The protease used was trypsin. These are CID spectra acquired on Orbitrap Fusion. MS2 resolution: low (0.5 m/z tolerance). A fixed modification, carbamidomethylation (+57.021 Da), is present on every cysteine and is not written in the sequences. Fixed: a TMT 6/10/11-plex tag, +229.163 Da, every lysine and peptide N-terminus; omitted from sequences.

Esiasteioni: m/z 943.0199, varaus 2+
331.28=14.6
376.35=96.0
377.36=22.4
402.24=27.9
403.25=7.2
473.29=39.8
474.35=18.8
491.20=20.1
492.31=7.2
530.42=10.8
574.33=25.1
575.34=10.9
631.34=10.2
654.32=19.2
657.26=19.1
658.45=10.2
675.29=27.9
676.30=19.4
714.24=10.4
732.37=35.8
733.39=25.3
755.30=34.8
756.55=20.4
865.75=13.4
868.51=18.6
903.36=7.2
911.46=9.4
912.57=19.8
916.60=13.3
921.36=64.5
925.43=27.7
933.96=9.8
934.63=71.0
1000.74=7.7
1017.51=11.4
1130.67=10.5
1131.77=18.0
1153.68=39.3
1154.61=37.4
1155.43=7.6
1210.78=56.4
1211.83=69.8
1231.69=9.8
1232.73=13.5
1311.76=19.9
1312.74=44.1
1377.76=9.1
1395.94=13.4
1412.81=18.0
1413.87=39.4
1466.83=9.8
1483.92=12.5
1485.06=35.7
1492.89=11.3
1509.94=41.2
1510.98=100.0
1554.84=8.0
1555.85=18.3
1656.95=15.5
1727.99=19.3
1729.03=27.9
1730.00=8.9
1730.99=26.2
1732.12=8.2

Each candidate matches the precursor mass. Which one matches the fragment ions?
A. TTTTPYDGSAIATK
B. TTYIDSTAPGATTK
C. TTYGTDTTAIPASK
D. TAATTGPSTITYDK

D, TAATTGPSTITYDK. Compare the matched b and y ions: 7 for A, 4 for B, 8 for C and 22 for D.

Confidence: 0.99
Fragment ions: y1 376.35 | y9 1210.78 | b13 1509.94 | b3 473.29 | y8 1153.68 | b6 732.37 | y4 755.30 | b2 402.24 | b5 675.29 | b4 574.33 | y1 isotope 377.36 | y2 491.20 | y10 1311.76 | y3 654.32 | b5-H2O 657.26 | y5 868.51 | y11 1412.81 | b1 331.28 | b8 916.60 | y12 1483.92 | b9 1017.51 | b4 isotope 575.34 | b10 1130.67 | b6-H2O 714.24 | b5-H2O isotope 658.45 | precursor-H2O++ 933.96 | y12-NH3 1466.83 | b11 1231.69 | y13 1554.84 | b2 isotope 403.25 | y2 isotope 492.31